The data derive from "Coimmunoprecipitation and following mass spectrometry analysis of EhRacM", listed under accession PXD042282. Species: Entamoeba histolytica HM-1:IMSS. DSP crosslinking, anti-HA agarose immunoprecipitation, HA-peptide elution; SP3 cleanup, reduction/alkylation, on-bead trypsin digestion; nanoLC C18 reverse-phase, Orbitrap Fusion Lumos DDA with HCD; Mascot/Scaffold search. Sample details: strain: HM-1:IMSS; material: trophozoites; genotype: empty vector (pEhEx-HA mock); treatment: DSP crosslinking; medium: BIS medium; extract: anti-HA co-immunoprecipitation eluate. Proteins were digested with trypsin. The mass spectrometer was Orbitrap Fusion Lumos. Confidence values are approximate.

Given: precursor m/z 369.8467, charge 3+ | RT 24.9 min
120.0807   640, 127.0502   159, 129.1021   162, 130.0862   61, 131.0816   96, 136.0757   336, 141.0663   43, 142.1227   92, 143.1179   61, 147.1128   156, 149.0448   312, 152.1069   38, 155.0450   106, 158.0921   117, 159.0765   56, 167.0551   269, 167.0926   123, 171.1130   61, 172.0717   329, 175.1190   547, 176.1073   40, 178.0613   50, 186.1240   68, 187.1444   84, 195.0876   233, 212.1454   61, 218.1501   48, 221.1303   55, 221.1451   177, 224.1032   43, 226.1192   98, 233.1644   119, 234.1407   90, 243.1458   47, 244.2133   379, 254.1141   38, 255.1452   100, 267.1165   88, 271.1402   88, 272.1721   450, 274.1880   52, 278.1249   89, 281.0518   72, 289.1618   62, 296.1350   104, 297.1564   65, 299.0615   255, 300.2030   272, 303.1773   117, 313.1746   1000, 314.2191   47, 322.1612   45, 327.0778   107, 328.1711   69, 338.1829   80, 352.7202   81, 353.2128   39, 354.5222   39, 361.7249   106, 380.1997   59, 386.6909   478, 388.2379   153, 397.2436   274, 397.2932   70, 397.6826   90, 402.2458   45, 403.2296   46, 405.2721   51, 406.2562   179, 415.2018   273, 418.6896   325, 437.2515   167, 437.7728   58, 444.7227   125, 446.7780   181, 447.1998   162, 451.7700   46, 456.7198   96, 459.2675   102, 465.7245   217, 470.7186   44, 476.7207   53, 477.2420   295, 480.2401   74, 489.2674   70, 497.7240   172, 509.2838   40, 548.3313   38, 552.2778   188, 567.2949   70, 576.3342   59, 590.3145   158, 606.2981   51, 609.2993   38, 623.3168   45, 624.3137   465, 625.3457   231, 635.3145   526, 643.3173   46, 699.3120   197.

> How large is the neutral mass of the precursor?
The m/z less the proton mass (1.00728), all multiplied by 3, is 1106.518 Da.

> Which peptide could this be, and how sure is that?
LTGHM[Oxidation]DYVR
Probability correct: 99%
Close rivals: none

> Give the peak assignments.
136.0757 [immonium Y], 158.0921 [y1-NH3], 175.1190 [y1], 187.1444 [a2], 274.1880 [y2], 386.6909 [y6-CH4SO^2], 415.2018 [y7-CH4SO^2], 418.6896 [y6^2], 437.2515 [y3], 447.1998 [y7^2], 465.7245 [y8-CH4SO^2], 497.7240 [y8^2], 552.2778 [y4], 635.3145 [y5-CH4SO], 699.3120 [y5]

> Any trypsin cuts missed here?
It has none.

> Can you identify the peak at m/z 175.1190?
Assignment for m/z 175.1190: y1, i.e. the last residue (R), charge 1+.